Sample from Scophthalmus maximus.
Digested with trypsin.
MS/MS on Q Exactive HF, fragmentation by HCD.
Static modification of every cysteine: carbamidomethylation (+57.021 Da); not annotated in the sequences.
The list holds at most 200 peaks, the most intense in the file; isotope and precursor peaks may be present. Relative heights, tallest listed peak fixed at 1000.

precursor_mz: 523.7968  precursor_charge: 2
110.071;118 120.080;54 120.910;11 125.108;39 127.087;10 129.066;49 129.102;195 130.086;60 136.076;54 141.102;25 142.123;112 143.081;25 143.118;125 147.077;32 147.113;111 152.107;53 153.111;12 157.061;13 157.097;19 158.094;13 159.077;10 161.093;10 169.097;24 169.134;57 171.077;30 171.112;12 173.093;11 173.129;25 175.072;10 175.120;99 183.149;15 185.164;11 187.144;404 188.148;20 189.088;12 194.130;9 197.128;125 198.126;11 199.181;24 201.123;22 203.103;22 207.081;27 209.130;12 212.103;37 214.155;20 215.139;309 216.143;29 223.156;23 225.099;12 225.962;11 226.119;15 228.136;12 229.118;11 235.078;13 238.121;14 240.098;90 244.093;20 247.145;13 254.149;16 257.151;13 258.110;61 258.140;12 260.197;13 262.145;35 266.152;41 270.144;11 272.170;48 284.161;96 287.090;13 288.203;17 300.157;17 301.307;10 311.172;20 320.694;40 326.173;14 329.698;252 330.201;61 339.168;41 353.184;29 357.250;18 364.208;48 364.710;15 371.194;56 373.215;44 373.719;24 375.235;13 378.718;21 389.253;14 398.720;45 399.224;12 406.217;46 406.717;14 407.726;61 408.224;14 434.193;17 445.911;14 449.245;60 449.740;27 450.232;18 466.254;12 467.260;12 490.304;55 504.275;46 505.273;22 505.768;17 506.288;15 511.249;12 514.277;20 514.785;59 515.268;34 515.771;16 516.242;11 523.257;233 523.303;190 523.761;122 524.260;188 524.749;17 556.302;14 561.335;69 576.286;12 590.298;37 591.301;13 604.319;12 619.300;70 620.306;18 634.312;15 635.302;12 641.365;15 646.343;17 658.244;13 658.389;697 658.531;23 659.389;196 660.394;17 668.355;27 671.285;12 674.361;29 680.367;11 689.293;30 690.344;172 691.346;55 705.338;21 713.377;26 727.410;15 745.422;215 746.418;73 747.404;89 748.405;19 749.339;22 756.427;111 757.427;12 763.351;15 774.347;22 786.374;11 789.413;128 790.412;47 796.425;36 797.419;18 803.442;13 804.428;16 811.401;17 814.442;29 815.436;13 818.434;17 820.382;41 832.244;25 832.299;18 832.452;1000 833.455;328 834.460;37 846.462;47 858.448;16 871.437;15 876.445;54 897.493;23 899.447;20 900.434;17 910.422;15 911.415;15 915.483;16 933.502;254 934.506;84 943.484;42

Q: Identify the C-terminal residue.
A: Arginine [R].

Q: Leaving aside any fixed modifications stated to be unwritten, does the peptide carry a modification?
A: No, none to report.

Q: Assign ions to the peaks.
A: y1 175.120, y2 288.203, y3 389.253, y4 490.304, y5 561.335, y6 658.389, y6(2+) 329.698, y7 745.422, y7(2+) 373.215, y8 832.452, y9 933.502, b2 215.139, y1-NH3 158.094, y6-NH3 641.365, y6-H2O(2+) 320.694, y7-H2O 727.410, y7-H2O(2+) 364.208, y8-H2O 814.442, y8-H2O(2+) 407.726, y9-H2O 915.483, b2-H2O 197.128, b3-H2O 284.161, b4-H2O 371.194, a2 187.144, parent-H2O(2+) 514.785, int PA-CO 141.102, int SS-CO 147.077, int SS-H2O 157.061, int TS-CO 161.093, int PA 169.097, int TS-H2O 171.077, int AT 173.093, int SS 175.072, int TS 189.088, int TT 203.103, int PAT 270.144, a2 iso1 188.148, b2 iso1 216.143, y6(2+) iso1 330.201, y7-H2O(2+) iso1 364.710, y7(2+) iso1 373.719, y8-H2O(2+) iso1 408.224, y6 iso1 659.389, y6 iso2 660.394, y8 iso1 833.455, y8 iso2 834.460, y9 iso1 934.506

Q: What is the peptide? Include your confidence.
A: LTSSPATTIR
Assignment confidence: high, 99%

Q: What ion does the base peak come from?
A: At m/z 832.452: y8, corresponding to the last 8 residues (SSPATTIR), charge 1+.

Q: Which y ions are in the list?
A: y1, y2, y3, y4, y5, y6, y7, y8 and y9.

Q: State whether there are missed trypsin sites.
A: Missed sites: 0.